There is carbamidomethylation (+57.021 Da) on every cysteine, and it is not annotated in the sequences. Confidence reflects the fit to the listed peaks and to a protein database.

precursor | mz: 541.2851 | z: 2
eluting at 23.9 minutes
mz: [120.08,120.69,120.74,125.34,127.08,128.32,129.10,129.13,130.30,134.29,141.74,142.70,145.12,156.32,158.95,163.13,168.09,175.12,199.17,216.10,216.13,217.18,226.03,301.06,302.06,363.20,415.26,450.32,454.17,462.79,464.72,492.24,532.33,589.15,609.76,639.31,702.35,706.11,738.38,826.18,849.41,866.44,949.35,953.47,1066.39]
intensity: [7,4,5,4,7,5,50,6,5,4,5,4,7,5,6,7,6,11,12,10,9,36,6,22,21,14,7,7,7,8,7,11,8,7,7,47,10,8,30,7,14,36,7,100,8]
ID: KSQVFESTR
Chance of being right: 0.99
Molecular formula: C46H76N14O16; Theoretical neutral mass: 1080.5564 Da; Mass error: -0.7 ppm; Matched intensity: 48%; Cleavages seen: 7 of 8; Observed mass: 1080.556 Da
Fragment matches: imm F (120.08) | y1 (175.12) | int(SQ) (216.10) | b2 (216.13) | y3 (363.20) | y4 (492.24) | y5 (639.31) | b6-NH3 (702.35) | y6 (738.38) | y7-NH3 (849.41) | y7 (866.44) | y8 (953.47)

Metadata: Proteolytic enzyme: trypsin. Mass spectrometer: Orbitrap Fusion.